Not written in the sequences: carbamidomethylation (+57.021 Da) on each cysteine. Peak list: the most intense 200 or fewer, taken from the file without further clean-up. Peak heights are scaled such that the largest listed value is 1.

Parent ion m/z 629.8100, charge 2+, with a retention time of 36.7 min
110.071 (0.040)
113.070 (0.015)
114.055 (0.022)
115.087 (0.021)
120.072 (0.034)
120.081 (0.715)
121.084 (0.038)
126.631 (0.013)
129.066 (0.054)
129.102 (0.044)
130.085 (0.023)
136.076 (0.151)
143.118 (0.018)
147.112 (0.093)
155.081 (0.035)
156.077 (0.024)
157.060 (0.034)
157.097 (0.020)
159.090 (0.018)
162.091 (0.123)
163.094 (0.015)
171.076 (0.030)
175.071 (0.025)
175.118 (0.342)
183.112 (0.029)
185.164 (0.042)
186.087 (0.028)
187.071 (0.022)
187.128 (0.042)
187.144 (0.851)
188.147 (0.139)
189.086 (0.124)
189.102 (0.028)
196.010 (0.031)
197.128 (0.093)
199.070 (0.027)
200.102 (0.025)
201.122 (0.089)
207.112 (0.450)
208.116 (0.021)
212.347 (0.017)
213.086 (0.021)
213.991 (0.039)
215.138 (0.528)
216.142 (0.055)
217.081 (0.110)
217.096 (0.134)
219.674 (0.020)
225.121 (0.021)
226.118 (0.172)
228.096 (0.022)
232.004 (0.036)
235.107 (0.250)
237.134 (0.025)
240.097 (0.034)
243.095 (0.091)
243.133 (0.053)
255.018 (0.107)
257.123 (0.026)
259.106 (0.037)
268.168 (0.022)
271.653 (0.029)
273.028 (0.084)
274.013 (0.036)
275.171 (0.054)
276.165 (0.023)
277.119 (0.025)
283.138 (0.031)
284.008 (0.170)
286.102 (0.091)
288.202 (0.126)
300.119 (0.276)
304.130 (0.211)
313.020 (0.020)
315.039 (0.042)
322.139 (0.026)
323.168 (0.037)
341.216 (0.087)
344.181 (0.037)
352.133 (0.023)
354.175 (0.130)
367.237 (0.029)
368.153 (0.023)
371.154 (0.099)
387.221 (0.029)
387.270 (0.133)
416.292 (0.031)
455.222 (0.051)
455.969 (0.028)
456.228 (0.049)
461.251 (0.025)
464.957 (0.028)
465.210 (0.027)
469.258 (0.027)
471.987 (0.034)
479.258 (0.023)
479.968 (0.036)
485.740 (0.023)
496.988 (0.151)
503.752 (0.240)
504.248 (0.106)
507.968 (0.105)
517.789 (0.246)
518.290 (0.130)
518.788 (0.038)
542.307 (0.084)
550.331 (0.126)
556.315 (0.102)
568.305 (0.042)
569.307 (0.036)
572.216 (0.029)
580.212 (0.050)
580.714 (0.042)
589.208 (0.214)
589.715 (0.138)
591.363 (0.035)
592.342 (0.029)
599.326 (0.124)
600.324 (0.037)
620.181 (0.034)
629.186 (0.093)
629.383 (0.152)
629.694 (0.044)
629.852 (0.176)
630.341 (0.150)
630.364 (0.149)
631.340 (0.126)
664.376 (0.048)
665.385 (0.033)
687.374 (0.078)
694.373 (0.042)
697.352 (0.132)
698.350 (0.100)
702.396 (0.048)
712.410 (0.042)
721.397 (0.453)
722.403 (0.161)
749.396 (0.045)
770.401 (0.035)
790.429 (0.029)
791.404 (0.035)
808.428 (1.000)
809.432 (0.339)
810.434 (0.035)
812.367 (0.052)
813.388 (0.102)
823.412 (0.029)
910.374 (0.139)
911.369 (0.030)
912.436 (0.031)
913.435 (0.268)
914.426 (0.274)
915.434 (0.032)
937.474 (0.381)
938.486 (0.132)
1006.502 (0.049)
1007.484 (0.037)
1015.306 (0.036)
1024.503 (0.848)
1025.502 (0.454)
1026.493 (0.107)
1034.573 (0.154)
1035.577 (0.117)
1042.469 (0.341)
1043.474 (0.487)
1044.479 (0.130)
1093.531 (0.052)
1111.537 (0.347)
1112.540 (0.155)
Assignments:
y1: 175.12
y2: 288.20
y3: 387.27
y4: 550.33
y5: 664.38
y6: 721.40
y7: 808.43
y8: 937.47
y9: 1024.50
y10: 1111.54
b2: 235.11
b3: 322.14
y7-NH3: 791.40
y9-NH3: 1007.48
y9-H2O^2: 503.75
y10-H2O: 1093.53
b2-H2O: 217.10
b3-H2O: 304.13
a2: 207.11
int SS-H2O: 157.06
int SS: 175.07
int SE-CO: 189.09
int SE-H2O: 199.07
int SE: 217.08
immonium F: 120.08
immonium Y: 136.08
immonium F 13C: 121.08
a2 13C: 208.12
y5 13C: 665.39
y6 13C: 722.40
y7 13C: 809.43
y7 13C2: 810.43
y9 13C: 1025.50
y10 13C: 1112.54
Top candidate: FSSESGNYVIR
Probability: 0.90
Other candidates: -
Modified residues: none | Molecular formula: C55H83N15O19 | Precursor mass error: +5.1 ppm | Intensity explained: 41% | Backbone bonds with an ion: 10 of 10 | Source protein: Ubiquitin carboxyl-terminal hydrolase 32 (USP32, Q8NFA0) | Location: 103-113 | Order not fixed by the main ion series: none

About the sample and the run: Species: Homo sapiens. Ions fragmented via HCD.